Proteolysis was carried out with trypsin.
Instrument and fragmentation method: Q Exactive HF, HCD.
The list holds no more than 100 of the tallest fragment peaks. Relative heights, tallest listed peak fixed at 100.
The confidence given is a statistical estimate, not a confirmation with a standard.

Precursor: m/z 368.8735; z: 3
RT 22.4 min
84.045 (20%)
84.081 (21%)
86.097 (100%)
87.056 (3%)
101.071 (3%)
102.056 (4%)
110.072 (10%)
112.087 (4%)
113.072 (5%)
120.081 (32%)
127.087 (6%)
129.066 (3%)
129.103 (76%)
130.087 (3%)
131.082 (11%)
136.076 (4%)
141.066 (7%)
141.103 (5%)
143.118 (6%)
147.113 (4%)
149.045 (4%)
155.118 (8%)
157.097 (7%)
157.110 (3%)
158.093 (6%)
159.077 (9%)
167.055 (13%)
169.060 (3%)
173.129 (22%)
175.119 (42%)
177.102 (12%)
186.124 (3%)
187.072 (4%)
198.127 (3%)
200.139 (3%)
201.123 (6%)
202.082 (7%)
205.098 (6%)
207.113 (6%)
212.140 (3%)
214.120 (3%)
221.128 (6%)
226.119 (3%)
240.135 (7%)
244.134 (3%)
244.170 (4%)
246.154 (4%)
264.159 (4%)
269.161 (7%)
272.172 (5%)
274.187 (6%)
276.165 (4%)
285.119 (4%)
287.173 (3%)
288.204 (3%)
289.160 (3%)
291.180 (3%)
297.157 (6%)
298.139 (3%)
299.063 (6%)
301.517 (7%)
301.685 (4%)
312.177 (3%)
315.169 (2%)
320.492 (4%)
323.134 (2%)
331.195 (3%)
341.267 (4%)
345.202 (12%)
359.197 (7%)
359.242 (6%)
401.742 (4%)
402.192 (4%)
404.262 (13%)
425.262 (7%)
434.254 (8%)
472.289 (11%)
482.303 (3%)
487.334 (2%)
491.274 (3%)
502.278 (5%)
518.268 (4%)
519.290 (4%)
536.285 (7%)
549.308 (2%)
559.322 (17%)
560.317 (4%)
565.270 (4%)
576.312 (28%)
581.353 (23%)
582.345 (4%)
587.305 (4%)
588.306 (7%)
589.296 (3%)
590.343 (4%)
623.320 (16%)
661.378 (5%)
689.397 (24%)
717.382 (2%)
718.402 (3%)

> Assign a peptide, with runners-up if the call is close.
#1 TGGSILGDKTR [99%]

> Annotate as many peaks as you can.
y1 = 175.119, y2 = 276.165, y3 = 404.262, y4 = 519.290, y5 = 576.312, y6 = 689.397, y6^2+ = 345.202, y7^2+ = 401.742, y10^2+ = 502.278, b2 = 159.077, y1-H2O = 157.110, y1-NH3 = 158.093, b2-H2O = 141.066, b4-H2O = 285.119, a2 = 131.082, int(GGS) = 202.082, int(GGSI) = 315.169, immonium K-NH3 = 84.081, immonium L/I = 86.097, immonium R-NH3 = 112.087

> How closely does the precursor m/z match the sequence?
Computed m/z 368.8718, giving +4.7 ppm error.

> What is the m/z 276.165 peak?
Peak m/z 276.165 -> y2: the last 2 residues (TR), charge 1+.

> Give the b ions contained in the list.
b2.